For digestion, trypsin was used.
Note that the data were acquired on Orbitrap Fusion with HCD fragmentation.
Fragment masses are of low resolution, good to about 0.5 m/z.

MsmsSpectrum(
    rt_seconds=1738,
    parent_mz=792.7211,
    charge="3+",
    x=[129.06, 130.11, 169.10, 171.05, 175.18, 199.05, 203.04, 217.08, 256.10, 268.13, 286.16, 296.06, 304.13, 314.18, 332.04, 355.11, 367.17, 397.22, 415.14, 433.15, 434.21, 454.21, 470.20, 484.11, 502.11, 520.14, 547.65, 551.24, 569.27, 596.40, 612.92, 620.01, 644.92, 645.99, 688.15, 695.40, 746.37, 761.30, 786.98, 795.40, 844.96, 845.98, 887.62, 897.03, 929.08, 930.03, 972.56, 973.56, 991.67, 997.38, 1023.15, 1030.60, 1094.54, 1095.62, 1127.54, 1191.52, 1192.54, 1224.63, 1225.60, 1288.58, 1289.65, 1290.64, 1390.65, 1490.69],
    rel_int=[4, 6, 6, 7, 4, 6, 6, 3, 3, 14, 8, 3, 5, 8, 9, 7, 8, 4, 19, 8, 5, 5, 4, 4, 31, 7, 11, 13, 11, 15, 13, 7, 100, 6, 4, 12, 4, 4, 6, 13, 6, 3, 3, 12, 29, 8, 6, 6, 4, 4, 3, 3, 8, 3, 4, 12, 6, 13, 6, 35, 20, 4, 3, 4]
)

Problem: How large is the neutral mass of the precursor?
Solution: (m/z − 1.00728) × 3 = 2375.141 Da.

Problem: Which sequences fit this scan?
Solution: (+42.01)-SSDTSPAVVTTPPPPSM(+15.99)PHKER (prob. 0.99)

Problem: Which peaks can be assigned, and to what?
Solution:
130.11 b(1)
175.18 y(1)
199.05 b(2)-H2O
217.08 b(2)
286.16 y(2)-H2O
304.13 y(2)
332.04 b(3)
415.14 b(4)-H2O or y(3)-NH3
433.15 b(4)
502.11 b(5)-H2O
520.14 b(5)
547.65 y(9)++
551.24 y(4)-H2O
569.27 y(4)
596.40 y(10)++
644.92 y(11)++
688.15 b(7)
695.40 y(12)++
746.37 y(13)++
795.40 y(14)++ or y(6)-H2O
844.96 y(15)++
929.08 y(17)++
972.56 y(18)++
997.38 y(8)
1023.15 y(19)++
1094.54 y(9)
1095.62 y(9) isotope
1191.52 y(10)
1192.54 y(10) isotope
1288.58 y(11)
1289.65 y(11) isotope
1490.69 y(13)

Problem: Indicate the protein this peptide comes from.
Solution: Gamma-adducin (Add3, Q9QYB5), residues 2 to 23.

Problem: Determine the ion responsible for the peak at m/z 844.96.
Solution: Ion: y(15)++. m/z: 844.96. Corresponds to the last 15 residues (VVTTPPPPSMPHKER), charge 2+.

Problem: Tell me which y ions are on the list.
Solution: y1, y2, y4, y8, y9, y10, y11, y12, y13, y15, y17, y18 and y19.

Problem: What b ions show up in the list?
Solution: b1, b2, b3, b4, b5 and b7.